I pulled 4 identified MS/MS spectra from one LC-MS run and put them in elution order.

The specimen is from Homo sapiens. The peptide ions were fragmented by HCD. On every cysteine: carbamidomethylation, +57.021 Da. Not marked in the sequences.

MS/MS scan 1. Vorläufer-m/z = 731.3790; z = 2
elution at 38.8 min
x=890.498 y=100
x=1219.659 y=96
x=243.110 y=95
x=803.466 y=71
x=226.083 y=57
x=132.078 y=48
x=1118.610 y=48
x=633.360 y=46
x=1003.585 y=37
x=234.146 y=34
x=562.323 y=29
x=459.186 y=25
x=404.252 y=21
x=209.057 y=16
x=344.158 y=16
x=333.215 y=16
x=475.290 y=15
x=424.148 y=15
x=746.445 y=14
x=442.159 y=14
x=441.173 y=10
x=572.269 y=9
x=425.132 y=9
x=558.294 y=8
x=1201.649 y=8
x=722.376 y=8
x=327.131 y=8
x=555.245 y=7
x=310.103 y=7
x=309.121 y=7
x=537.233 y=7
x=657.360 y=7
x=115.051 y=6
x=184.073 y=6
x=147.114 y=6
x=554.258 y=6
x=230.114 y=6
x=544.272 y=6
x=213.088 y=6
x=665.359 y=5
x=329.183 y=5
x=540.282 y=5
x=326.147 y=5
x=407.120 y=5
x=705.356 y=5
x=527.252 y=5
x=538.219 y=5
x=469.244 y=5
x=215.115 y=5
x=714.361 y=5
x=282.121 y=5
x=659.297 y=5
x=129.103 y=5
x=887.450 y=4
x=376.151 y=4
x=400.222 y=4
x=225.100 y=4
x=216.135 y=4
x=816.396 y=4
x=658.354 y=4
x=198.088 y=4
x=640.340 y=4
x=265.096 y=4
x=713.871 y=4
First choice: NQTDLSGLASAAVSK (prob. 99%)
Ion assignments: y1-H2O (129.103) | y1 (147.114) | a2 (215.115) | y2-H2O (216.135) | b2-H2O (225.100) | b2-NH3 (226.083) | QT internal (230.114) | y2 (234.146) | b2 (243.110) | b3-H2O (326.147) | b3-NH3 (327.131) | SGLA internal (329.183) | y3 (333.215) | b3 (344.158) | y4 (404.252) | b4-H2O (441.173) | b4-NH3 (442.159) | b4 (459.186) | y5 (475.290) | a5 (544.272) | b5-H2O (554.258) | b5-NH3 (555.245) | y6 (562.323) | b5 (572.269) | y7 (633.360) | b6 (659.297) | y14-H2O++ (665.359) | prec-H2O++ (722.376) | y8 (746.445) | y9 (803.466) | y10 (890.498) | y11 (1003.585) | y12 (1118.610) | y13-H2O (1201.649) | y13 (1219.659)

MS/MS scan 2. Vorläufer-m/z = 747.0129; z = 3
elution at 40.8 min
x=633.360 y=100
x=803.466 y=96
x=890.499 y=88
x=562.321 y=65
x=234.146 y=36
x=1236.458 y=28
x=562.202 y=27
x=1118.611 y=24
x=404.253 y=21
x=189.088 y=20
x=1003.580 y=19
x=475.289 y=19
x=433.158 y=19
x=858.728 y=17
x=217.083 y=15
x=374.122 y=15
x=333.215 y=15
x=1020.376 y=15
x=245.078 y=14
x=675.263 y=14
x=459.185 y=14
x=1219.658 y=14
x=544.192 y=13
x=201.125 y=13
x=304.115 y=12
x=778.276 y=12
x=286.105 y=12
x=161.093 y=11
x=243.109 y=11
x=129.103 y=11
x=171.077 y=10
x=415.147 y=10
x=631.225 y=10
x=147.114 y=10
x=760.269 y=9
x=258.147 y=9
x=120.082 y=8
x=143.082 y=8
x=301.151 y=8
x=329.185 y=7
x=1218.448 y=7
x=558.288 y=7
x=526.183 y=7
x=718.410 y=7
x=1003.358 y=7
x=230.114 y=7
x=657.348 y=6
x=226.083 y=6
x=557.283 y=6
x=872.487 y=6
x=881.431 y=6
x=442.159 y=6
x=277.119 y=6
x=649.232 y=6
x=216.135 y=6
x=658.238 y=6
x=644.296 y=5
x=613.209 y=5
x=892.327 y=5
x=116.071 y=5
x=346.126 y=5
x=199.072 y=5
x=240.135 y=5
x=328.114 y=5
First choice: STDEESENQTDLSGLASAAVSK (prob. 99%)
Ion assignments: y1-H2O (129.103) | AA internal (143.082) | y1 (147.114) | a2 (161.093) | b2-H2O (171.077) | b2 (189.088) | TD-H2O internal (199.072) | LS internal (201.125) | y2-H2O (216.135) | TD internal (217.083) | QT internal (230.114) | y2 (234.146) | LSG-H2O internal (240.135) | NQ internal (243.109) | DE internal (245.078) | LSG internal (258.147) | b3-H2O (286.105) | ASAA internal (301.151) | b3 (304.115) | TDE-H2O internal (328.114) | SGLA internal (329.185) | y3 (333.215) | TDE internal (346.126) | DEE internal (374.122) | y4 (404.253) | b4-H2O (415.147) | b4 (433.158) | SENQ internal (459.185) | y5 (475.289) | b5-H2O (544.192) | b5 (562.202) | y6 (562.321) | b6-H2O (631.225) | y7 (633.360) | b6 (649.232) | b7-H2O (760.269) | b7 (778.276) | y9 (803.466) | y10-H2O (872.487) | y10 (890.499) | b8 (892.327) | b9-NH3 (1003.358) | y11 (1003.580) | b9 (1020.376) | y12 (1118.611) | b11-H2O (1218.448) | y13 (1219.658) | b11 (1236.458)

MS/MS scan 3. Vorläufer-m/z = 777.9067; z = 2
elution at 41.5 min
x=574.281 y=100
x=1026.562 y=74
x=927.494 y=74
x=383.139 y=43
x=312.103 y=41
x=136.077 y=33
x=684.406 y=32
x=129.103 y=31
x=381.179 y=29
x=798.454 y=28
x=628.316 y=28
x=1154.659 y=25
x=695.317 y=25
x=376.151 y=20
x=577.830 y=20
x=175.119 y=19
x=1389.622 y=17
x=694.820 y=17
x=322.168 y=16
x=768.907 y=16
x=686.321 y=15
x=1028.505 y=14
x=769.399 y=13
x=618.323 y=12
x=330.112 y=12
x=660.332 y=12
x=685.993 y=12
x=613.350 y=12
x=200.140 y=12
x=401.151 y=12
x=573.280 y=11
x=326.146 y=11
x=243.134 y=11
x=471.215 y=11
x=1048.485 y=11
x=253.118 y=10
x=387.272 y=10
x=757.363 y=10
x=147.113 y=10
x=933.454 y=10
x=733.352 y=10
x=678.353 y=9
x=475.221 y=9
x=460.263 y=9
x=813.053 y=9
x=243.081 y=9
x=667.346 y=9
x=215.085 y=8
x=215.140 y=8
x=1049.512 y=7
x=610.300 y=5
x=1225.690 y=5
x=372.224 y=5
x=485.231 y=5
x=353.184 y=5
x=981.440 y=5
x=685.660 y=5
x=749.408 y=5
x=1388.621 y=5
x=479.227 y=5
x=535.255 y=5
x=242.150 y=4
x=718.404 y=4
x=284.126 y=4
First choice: [+43.0058]-N[+0.9840]LEKVENPAEVIR (prob. 98%)
Ion assignments: y1 (175.119) | y3 (387.272) | y10++ (577.830) | y6 (684.406) | prec-H2O++ (768.907) | prec-NH3++ (769.399) | y7 (798.454) | y8 (927.494) | y9 (1026.562) | y10 (1154.659)

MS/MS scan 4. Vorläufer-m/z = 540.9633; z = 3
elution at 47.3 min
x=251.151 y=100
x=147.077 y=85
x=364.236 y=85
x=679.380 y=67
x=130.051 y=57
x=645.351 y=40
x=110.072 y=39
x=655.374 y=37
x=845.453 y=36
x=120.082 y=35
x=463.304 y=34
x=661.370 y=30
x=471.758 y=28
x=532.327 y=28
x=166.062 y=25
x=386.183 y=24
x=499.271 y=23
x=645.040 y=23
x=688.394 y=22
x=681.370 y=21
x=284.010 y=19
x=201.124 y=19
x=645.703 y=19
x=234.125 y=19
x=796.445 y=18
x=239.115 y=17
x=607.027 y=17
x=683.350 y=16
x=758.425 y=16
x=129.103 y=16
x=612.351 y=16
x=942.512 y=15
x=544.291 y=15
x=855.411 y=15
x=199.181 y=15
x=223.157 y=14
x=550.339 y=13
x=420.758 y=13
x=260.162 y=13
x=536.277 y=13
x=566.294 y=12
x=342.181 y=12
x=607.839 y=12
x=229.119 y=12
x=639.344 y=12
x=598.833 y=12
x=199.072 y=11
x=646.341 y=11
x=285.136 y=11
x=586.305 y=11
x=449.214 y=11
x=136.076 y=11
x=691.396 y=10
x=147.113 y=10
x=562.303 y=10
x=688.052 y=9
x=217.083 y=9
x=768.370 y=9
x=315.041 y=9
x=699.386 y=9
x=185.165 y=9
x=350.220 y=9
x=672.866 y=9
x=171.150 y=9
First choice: IHLVSEPSITHFLQ (prob. 99%)
Ion assignments: immonium H (110.072) | immonium F (120.082) | y1-NH3 (130.051) | y1 (147.077) | SE-H2O internal (199.072) | SI internal (201.124) | SE internal (217.083) | a2 (223.157) | TH internal (239.115) | b2 (251.151) | y2 (260.162) | HF internal (285.136) | HLV internal (350.220) | b3 (364.236) | THF internal (386.183) | b4 (463.304) | y8++ (471.758) | ITHF internal (499.271) | b5-H2O (532.327) | y9++ (536.277) | y4 (544.291) | b5 (550.339) | b11-H2O++ (598.833) | b11++ (607.839) | b6-H2O (661.370) | b6 (679.380) | b12++ (681.370) | PSITHF internal (683.350) | y6 (758.425) | y7 (845.453) | y8 (942.512)